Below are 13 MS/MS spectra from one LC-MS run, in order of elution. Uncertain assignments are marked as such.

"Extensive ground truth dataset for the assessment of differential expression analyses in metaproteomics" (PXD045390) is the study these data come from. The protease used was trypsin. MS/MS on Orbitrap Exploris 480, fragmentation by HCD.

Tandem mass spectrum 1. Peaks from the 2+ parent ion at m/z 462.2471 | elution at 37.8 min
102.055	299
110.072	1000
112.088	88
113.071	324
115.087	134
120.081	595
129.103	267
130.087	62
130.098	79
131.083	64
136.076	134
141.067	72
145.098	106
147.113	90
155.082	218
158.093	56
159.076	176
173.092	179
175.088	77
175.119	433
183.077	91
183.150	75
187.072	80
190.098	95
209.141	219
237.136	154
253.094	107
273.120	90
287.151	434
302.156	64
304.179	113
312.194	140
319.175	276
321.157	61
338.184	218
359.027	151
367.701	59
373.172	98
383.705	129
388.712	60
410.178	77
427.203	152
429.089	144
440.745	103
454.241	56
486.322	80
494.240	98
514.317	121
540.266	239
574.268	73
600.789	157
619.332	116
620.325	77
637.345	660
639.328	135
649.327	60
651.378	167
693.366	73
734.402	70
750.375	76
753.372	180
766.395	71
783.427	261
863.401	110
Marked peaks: no assignments
Proposed peptides: none found
Neutral mass: 922.480 Da

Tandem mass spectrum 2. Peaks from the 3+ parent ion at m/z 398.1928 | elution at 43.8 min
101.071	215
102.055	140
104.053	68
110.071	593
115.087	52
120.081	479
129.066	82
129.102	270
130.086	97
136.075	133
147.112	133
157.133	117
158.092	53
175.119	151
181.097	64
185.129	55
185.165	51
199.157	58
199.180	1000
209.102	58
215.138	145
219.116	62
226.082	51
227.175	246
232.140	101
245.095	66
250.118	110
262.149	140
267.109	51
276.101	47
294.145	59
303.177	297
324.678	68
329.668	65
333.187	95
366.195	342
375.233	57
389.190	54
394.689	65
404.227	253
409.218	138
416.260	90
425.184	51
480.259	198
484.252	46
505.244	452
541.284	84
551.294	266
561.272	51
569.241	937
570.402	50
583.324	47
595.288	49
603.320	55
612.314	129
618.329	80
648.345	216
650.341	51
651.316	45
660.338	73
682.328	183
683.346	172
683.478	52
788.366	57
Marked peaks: no assignments
Proposed peptides: unidentified
Neutral mass: 1191.557 Da

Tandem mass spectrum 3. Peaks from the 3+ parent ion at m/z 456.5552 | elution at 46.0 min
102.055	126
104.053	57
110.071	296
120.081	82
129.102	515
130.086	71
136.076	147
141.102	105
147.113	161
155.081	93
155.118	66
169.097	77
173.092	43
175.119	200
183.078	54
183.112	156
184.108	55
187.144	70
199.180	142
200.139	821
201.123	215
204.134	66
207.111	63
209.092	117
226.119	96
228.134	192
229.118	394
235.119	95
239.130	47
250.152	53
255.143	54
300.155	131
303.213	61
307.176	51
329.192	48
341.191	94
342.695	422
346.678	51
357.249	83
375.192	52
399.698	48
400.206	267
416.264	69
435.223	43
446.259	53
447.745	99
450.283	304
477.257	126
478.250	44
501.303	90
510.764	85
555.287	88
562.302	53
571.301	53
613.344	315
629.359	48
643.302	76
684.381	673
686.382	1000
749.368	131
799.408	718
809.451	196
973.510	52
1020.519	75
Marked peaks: no assignments
Proposed peptides: not identified
Neutral mass: 1366.644 Da
Seems to contain ions of: NKPHVNIGTIGHVDHGK (4+), giving y1 (147.113), y2 (204.134), y3 (341.191), b4 (477.257), y5 (555.287), y7 (749.368), y10 (1020.519)

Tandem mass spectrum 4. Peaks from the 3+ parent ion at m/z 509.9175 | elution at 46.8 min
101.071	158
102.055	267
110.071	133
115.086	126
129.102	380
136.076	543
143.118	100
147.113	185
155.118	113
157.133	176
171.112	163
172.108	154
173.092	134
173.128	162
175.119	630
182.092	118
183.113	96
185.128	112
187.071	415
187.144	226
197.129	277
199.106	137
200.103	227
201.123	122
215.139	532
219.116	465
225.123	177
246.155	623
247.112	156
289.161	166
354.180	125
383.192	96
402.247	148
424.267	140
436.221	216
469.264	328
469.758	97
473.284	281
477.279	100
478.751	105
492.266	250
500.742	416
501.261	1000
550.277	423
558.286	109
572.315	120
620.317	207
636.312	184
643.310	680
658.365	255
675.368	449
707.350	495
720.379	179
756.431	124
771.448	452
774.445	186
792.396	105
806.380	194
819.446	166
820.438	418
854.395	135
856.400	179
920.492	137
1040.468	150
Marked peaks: y1 (175.119), y2 (246.155), y8++ (436.221), y9++ (500.742), y10++ (550.277), y12++ (643.310), b2-H2O (225.123), a1 (102.055), a2 (215.139)
Proposed peptides:
1. ELGEVEAGPERDAR (confidence 90%)
Chemical formula: C62H102N20O25; Cleavages seen: 6 of 13; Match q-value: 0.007; Neutral mass: 1526.731 Da
Probably co-isolated: QALSM[Oxidation]AINR (2+), giving b2 (200.103), y2 (289.161), y3 (402.247), y4 (473.284), y5 (620.317), y6 (707.350), y7 (820.438)

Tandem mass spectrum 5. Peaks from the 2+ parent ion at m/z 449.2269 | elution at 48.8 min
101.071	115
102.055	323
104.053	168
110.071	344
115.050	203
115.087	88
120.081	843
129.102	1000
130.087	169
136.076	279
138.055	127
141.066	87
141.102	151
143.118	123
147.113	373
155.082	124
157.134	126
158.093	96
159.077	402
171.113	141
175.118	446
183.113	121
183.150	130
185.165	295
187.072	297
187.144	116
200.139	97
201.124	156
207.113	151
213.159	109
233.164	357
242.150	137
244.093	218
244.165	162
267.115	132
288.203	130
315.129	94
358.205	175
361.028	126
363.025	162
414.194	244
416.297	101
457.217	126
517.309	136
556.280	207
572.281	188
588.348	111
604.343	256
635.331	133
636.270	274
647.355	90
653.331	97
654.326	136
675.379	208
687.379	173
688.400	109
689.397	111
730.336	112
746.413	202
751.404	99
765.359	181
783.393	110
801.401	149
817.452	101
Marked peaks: no assignments
Proposed peptides: no reliable match
Neutral mass: 896.439 Da

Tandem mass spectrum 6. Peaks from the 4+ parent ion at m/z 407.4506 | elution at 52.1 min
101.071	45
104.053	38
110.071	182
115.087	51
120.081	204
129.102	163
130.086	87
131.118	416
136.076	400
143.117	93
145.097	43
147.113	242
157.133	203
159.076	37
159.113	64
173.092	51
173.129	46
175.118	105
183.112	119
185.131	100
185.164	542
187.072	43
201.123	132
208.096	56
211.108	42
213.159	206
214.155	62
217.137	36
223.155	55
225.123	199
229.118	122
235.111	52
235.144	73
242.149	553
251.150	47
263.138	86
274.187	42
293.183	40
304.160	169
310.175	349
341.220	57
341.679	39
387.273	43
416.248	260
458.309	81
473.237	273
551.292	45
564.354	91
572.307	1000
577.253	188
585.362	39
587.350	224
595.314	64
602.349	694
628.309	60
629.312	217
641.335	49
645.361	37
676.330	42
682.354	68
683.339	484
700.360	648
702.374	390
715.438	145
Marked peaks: y1 (175.118), y2 (304.160), y5 (577.253), y6 (676.330), b2 (263.138), a2 (235.144), immonium H (110.071), immonium Y (136.076)
Proposed peptides:
1. VYSVHLDHVSADER (confidence 40%)
Neutral mass: 1625.773 Da

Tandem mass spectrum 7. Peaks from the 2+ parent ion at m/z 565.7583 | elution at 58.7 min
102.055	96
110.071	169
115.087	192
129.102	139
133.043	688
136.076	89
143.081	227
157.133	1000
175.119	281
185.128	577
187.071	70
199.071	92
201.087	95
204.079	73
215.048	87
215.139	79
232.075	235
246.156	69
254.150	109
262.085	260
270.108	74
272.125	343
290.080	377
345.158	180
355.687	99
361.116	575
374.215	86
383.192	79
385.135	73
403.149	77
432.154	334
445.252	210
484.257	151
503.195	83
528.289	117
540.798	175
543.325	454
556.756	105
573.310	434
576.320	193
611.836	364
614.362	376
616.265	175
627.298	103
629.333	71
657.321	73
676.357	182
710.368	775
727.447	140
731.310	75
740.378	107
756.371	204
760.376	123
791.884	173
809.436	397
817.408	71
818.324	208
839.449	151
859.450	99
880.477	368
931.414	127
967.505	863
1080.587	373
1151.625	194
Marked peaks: y1 (175.119), y4 (616.265), y5 (731.310), y6 (818.324), y7 (931.414), b4-NH3 (383.192), precursor-H2O++ (556.756), immonium Y (136.076)
Proposed peptides:
1. QALSDYYDR (confidence 90%)
Chemical formula: C49H71N13O18; Cleavages seen: 5 of 8; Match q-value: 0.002; Neutral mass: 1129.502 Da
Probably co-isolated: IAC[Carbamidomethyl]EAALSAVHQAQAR (3+), giving b2 (185.128), y2 (246.156), b3 (345.158), y3 (374.215), y4 (445.252), y5 (573.310), y6 (710.368), y7 (809.436), y8 (880.477), y9 (967.505), y10 (1080.587), y11 (1151.625)

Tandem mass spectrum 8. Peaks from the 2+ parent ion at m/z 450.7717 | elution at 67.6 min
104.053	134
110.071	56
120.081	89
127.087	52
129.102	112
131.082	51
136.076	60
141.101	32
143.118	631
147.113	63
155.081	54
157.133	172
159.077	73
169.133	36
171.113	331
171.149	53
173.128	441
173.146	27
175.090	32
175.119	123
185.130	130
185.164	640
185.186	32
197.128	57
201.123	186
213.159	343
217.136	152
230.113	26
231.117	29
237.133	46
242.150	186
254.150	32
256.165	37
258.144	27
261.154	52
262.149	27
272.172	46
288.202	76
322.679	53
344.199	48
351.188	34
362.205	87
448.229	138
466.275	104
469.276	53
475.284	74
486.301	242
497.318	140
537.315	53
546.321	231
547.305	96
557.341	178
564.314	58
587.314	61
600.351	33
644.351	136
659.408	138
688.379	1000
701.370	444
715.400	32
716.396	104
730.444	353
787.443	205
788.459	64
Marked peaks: y1 (175.119), y4 (486.301), y5 (557.341), y6 (688.379), y7 (787.443), b2 (213.159), b3 (344.199), y4-NH3 (469.276), a2 (185.164), immonium M (104.053)
Proposed peptides:
1. IVMAPLTR (confidence 80%)
Neutral mass: 899.529 Da
Probably co-isolated: GIALALTNK (2+), giving y1 (147.113), b2 (171.113), b3 (242.150), y2 (261.154), y3 (362.205), y4 (475.284), y5 (546.321), y6 (659.408), y7 (730.444)

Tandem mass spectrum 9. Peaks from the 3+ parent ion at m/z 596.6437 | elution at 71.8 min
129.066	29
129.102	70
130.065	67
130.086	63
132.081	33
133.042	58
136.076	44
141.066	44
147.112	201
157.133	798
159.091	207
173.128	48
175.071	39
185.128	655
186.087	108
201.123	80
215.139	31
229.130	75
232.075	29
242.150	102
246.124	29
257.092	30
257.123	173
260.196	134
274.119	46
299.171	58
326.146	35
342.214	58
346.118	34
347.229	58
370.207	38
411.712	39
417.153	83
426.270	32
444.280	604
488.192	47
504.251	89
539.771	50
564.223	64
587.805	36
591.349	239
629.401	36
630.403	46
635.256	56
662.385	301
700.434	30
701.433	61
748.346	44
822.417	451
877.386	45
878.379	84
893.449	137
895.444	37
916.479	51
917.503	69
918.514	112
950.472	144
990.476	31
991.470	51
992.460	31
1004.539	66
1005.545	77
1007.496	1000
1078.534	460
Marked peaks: no assignments
Proposed peptides: unassigned
Neutral mass: 1786.909 Da
Seems to contain ions of: IAGGAC[Carbamidomethyl]AFPSIK (2+), giving y1 (147.112), b2 (185.128), b3 (242.150), y2 (260.196), b4 (299.171), y3 (347.229), b5 (370.207), y4 (444.280), y5 (591.349), y6 (662.385), b8 (748.346), y7 (822.417), y8 (893.449), y9 (950.472), y10 (1007.496), y11 (1078.534)

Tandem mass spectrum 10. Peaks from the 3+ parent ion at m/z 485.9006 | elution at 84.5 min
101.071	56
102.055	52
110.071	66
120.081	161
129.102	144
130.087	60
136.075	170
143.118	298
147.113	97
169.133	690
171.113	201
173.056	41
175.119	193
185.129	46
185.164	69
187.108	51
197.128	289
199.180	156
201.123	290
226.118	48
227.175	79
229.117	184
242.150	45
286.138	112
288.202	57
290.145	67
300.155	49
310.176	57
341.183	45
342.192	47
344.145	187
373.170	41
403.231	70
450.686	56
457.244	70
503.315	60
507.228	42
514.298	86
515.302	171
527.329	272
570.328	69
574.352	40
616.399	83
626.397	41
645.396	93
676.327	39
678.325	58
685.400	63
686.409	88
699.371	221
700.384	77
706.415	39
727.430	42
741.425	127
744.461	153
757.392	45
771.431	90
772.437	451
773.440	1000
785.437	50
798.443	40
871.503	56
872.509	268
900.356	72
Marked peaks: no assignments
Proposed peptides: unknown
Neutral mass: 1454.680 Da

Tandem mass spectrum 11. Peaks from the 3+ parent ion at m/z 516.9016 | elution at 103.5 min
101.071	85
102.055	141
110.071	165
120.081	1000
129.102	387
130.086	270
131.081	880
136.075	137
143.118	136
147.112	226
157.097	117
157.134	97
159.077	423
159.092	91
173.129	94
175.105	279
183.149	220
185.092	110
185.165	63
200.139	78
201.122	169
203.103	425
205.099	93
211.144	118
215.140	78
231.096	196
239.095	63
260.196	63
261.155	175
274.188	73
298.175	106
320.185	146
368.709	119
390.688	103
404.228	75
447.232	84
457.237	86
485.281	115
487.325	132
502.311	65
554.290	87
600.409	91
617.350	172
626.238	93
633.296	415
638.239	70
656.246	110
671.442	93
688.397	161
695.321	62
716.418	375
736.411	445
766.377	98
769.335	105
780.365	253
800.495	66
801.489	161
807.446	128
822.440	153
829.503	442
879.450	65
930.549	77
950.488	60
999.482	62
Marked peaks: no assignments
Proposed peptides: unidentified
Neutral mass: 1547.683 Da

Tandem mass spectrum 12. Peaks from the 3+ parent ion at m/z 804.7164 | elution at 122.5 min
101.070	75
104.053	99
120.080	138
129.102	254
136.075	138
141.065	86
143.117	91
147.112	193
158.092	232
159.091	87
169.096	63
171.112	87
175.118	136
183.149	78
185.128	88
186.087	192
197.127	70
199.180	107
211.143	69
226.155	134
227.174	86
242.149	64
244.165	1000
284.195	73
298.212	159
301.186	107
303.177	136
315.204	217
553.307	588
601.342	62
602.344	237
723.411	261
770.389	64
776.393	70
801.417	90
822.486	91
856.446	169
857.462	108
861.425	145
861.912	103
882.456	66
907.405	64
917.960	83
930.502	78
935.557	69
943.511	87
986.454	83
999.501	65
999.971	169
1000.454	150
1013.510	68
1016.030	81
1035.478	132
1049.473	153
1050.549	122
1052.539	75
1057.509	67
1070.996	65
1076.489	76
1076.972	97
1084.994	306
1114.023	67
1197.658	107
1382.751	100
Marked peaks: no assignments
Proposed peptides: no confident match
Neutral mass: 2411.127 Da

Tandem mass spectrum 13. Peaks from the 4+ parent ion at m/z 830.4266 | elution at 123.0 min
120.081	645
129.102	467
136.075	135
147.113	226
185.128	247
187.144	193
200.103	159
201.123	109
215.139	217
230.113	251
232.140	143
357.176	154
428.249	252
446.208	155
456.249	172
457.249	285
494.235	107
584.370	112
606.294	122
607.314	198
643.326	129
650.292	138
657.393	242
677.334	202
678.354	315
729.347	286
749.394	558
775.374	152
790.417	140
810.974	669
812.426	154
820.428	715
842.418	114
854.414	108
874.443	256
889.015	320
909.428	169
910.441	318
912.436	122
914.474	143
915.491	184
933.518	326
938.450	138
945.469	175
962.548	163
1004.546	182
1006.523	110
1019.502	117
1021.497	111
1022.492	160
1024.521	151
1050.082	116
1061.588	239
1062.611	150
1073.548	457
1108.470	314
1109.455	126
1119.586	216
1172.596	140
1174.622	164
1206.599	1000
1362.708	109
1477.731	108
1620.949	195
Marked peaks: y1 (147.113), y6 (657.393), y16++ (810.974), y18++ (889.015), y19++ (962.548), b2 (230.113), b5 (650.292), b9 (1108.470), y1-H2O (129.102), b4-H2O (446.208), immonium F (120.081)
Proposed peptides:
1. TQSFWQNSELSSFGVPANAAELALLGPIKDK (confidence 90%)
Chemical formula: C150H232N38O47; Cleavages seen: 8 of 30; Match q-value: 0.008; Neutral mass: 3317.677 Da